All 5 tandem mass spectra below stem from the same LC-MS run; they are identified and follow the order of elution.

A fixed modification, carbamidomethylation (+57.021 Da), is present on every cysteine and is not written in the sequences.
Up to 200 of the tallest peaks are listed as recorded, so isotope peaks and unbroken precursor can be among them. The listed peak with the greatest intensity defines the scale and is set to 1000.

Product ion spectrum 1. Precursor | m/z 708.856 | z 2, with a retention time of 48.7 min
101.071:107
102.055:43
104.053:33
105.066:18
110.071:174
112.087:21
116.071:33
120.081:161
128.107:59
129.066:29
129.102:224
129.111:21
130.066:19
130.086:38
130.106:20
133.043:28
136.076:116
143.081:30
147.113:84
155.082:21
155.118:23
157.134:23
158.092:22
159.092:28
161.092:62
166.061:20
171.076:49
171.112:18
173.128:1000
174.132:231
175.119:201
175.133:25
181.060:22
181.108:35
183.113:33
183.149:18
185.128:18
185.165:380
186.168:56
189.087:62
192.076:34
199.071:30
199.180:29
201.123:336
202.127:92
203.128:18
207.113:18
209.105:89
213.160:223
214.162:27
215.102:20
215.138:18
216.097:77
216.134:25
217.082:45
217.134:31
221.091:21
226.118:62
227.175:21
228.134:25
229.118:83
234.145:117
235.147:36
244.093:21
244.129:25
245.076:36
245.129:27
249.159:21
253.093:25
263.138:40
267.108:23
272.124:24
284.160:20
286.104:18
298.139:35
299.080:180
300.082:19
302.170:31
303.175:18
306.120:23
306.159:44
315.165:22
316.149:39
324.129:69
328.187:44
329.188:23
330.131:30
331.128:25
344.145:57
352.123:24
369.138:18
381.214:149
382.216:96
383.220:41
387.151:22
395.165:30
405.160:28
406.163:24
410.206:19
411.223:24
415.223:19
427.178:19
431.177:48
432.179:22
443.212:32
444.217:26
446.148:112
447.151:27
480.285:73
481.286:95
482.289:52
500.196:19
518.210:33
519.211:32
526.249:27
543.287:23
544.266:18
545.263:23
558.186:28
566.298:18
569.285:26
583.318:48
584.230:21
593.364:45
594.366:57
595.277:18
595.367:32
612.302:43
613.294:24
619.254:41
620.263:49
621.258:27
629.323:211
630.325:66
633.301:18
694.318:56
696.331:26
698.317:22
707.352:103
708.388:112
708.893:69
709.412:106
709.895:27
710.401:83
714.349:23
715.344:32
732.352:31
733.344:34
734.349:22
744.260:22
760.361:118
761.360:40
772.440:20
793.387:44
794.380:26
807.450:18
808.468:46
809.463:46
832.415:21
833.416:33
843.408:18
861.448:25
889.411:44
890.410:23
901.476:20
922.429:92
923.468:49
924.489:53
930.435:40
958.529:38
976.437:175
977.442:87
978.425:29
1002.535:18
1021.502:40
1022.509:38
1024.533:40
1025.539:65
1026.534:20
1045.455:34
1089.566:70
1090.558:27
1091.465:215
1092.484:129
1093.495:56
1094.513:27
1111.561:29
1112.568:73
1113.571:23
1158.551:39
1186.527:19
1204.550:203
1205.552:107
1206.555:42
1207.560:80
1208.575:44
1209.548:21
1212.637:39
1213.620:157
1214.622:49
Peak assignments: 175.119 y1, 629.323 y5, 760.361 y6, 889.411 y7, 976.437 y8, 1091.465 y9, 1204.550 y10, 213.160 b2, 158.092 y1-NH3, 612.302 y5-NH3, 185.165 a2, 298.139 internal IDS-H2O, 316.149 internal IDS, 102.055 immonium E, 104.053 immonium M, 112.087 immonium R-NH3, 186.168 a2 isotope, 214.162 b2 isotope, 630.325 y5 isotope, 761.360 y6 isotope, 890.410 y7 isotope, 977.442 y8 isotope, 1205.552 y10 isotope, 1206.555 y10 2nd isotope
Likeliest peptide: VIIDSEMPLT(fo)DR, high, 85%
Elemental formula: C60H101N15O22S; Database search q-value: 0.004; Protein's organism: Ovis aries

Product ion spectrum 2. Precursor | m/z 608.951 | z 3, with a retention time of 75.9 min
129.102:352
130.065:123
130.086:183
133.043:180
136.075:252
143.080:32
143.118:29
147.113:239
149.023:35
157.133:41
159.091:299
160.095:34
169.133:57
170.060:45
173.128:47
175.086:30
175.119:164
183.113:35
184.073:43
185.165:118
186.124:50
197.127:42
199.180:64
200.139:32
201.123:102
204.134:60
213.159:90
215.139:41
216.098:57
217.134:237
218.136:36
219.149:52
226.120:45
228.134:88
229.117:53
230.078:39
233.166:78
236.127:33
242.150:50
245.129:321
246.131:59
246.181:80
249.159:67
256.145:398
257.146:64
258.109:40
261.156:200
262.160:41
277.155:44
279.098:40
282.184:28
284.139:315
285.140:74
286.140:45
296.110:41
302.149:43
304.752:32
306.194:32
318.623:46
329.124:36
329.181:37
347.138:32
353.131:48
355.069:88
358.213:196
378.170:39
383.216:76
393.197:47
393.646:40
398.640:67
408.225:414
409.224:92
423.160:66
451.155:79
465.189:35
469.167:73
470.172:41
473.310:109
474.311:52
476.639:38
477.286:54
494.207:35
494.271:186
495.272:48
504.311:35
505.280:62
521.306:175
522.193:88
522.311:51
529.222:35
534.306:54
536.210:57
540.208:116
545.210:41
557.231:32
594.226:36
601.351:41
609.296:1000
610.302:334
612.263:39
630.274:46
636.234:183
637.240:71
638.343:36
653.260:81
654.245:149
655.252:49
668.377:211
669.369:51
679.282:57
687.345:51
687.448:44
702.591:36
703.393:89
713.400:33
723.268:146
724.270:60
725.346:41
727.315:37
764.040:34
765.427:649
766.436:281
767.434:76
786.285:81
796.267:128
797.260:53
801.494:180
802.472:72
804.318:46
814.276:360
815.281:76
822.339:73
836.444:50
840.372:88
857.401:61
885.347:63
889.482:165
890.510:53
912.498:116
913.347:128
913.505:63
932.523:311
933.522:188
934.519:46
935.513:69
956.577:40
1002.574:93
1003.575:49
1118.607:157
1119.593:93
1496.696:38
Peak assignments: 147.113 y1, 204.134 y2, 261.156 y3, 408.225 y4, 521.306 y5, 668.377 y6, 765.427 y7, 383.216 y7++, 912.498 y8, 469.167 b4, 540.208 b5, 654.245 b6, 814.276 b7, 913.347 b8, 129.102 y1-H2O, 130.086 y1-NH3, 186.124 y2-H2O, 451.155 b4-H2O, 522.193 b5-H2O, 636.234 b6-H2O, 318.623 b6-H2O++, 796.267 b7-H2O, 797.260 b7-NH3, 398.640 b7-H2O++, 786.285 a7, 885.347 a8, 358.213 internal PFI, 505.280 internal FPFI, 133.043 immonium C(cam), 262.160 y3 isotope, 409.224 y4 isotope, 470.172 b4 isotope, 522.311 y5 isotope, 637.240 b6-H2O isotope, 655.252 b6 isotope, 766.436 y7 isotope, 767.434 y7 2nd isotope, 815.281 b7 isotope, 913.505 y8 isotope
Likeliest peptide: ESDHANCVFPFIFGGK, very high, 99%
Elemental formula: C83H117N21O24S; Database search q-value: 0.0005; Specificity: one end was not made by the enzyme

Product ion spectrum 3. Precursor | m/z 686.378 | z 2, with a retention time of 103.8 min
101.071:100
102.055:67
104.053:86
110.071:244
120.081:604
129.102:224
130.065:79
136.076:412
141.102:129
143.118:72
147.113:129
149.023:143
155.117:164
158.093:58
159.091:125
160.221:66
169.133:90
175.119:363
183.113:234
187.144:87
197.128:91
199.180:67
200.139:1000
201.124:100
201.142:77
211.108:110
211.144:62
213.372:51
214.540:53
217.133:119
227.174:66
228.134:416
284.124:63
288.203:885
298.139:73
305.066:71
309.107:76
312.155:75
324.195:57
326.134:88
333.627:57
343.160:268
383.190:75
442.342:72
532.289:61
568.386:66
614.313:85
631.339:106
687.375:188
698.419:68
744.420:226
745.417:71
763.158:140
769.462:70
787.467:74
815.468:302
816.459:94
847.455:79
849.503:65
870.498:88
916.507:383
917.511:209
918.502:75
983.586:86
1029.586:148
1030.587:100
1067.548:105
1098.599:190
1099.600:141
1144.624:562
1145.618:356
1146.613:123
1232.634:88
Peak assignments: 175.119 y1, 288.203 y2, 631.339 y5, 744.420 y6, 815.468 y7, 916.507 y8, 1029.586 y9, 1144.624 y10, 228.134 b2, 343.160 b3, 158.093 y1-NH3, 614.313 y5-NH3, 211.108 b2-NH3, 326.134 b3-NH3, 200.139 a2, 199.180 internal II-CO, 227.174 internal II, 201.142 a2 isotope, 745.417 y6 isotope, 917.511 y8 isotope, 1030.587 y9 isotope, 1145.618 y10 isotope, 1146.613 y10 2nd isotope
Likeliest peptide: NIDLTAIIS(fo)DLR, high, 85%
Elemental formula: C59H102N16O21; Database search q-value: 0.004; Protein's organism: Ovis aries

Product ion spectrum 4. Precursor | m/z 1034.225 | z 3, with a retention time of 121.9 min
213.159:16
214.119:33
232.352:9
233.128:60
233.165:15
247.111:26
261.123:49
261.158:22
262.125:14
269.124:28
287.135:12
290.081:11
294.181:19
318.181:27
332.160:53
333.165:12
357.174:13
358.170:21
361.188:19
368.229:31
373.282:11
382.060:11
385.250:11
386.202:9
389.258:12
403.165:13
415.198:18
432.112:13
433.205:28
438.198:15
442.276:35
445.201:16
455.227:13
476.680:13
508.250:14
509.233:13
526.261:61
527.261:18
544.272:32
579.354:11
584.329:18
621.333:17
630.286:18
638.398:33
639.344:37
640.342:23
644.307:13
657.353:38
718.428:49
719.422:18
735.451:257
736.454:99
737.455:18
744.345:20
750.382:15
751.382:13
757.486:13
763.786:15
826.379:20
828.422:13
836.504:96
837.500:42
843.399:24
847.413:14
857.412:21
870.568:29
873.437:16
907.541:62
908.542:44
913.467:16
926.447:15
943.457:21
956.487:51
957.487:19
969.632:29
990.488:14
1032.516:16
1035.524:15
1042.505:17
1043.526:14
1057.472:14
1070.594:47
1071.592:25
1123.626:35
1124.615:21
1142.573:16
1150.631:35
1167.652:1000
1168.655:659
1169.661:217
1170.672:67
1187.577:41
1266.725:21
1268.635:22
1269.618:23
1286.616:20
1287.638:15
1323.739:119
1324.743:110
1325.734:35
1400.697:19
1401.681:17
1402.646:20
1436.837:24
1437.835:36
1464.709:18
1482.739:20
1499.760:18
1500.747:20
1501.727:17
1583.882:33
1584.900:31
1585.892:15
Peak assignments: 385.250 y3, 442.276 y4, 638.398 y6, 735.451 y7, 368.229 y7++, 836.504 y8, 907.541 y9, 1070.594 y10, 1167.652 y11, 584.329 y11++, 1266.725 y12, 1323.739 y13, 1436.837 y14, 1583.882 y15, 287.135 b3, 358.170 b4, 445.201 b5, 544.272 b6, 657.353 b7, 828.422 b9, 943.457 b10, 718.428 y7-NH3, 1150.631 y11-NH3, 269.124 b3-H2O, 526.261 b6-H2O, 639.344 b7-H2O, 213.159 internal VL, 214.119 internal VN, 233.128 internal PY-CO, 233.165 internal FL-CO, 261.123 internal PY, 261.158 internal FL, 294.181 internal PPV, 318.181 internal FLG, 332.160 internal PYA, 361.188 internal NVF, 386.202 internal QASV, 433.205 internal PYAT, 262.125 internal PY isotope, 333.165 internal PYA isotope, 527.261 b6-H2O isotope, 640.342 b7-H2O isotope, 736.454 y7 isotope, 737.455 y7 2nd isotope, 837.500 y8 isotope, 908.542 y9 isotope, 1071.592 y10 isotope, 1168.655 y11 isotope, 1169.661 y11 2nd isotope, 1170.672 y11 3rd isotope, 1324.743 y13 isotope, 1437.835 y14 isotope
Likeliest peptide: GTQASVLGNDM(ox)LVNVFLGVPYATPPVGPLR via the M+2 peak, high, 85%
Elemental formula: C140H224N36O41S; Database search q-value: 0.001

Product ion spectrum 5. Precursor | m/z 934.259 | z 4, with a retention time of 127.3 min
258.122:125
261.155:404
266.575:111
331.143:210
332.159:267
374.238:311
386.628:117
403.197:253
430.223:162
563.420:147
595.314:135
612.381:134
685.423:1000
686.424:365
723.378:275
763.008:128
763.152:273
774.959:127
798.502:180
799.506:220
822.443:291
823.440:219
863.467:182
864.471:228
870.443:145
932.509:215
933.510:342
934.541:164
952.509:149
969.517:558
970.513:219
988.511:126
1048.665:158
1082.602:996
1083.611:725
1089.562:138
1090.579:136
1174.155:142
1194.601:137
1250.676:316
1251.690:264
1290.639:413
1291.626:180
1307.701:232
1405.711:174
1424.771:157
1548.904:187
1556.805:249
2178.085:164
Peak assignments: 261.155 y2, 374.238 y3, 685.423 y6, 798.502 y7, 1048.665 y9, 595.314 b6, 723.378 b7, 822.443 b8, 969.517 b9, 1082.602 b10, 1250.676 b12, 1290.639 b24-H2O++, 258.122 internal AW, 332.159 internal PAY, 403.197 internal PAYA, 686.424 y6 isotope, 799.506 y7 isotope, 823.440 b8 isotope, 970.513 b9 isotope, 1083.611 b10 isotope, 1251.690 b12 isotope
Likeliest peptide: VVSATHQVFLPAYAAWTTELGNLQSHLIPTLLNK via the M+1 peak, high, 90%
Elemental formula: C173H270N44O48; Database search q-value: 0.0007

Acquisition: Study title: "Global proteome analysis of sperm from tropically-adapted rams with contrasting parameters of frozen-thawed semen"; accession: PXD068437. Organism(s): Ovis aries. Sample details: strain: hair sheep. Protease for the digest: trypsin. Instrument of acquisition: Q Exactive Plus.